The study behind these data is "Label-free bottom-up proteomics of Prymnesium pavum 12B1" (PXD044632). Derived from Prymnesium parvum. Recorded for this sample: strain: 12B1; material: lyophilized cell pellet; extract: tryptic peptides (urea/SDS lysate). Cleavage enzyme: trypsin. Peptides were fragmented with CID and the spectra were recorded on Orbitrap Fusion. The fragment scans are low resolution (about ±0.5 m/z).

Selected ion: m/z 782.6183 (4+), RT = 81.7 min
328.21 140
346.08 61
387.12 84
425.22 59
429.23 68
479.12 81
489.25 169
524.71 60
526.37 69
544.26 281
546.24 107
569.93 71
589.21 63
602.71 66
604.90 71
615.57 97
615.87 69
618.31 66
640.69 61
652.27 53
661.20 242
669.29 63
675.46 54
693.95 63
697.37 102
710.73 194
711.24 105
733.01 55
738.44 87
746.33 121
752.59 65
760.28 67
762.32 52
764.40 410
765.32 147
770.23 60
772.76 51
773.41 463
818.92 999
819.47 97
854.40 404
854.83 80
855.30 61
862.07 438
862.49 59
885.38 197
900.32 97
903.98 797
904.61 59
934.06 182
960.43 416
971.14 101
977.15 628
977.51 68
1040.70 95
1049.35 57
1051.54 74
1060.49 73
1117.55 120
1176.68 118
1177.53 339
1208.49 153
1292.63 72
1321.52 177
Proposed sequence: VVETDPDEYC[+57.0215]IVAPDTVIHC[+57.0215]EGEPVKR, probable, 90%
Calculated monoisotopic mass: 3126.4638 Da; Mass error: -6.3 ppm; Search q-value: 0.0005; Residues the ladder does not order: P6-E8, P14-R27
Matched peaks: 818.92 [y14++], 546.24 [y14+++], 854.40 [y15++], 903.98 [y16++], 960.43 [y17++], 1040.70 [y18++], 1292.63 [y22++], 862.07 [y22+++], 934.06 [y24+++], 977.15 [y25+++], 328.21 [b3], 429.23 [b4], 544.26 [b5], 885.38 [b8], 1208.49 [b10], 1321.52 [b11], 746.33 [b13++], 1177.53 [y20-H2O++]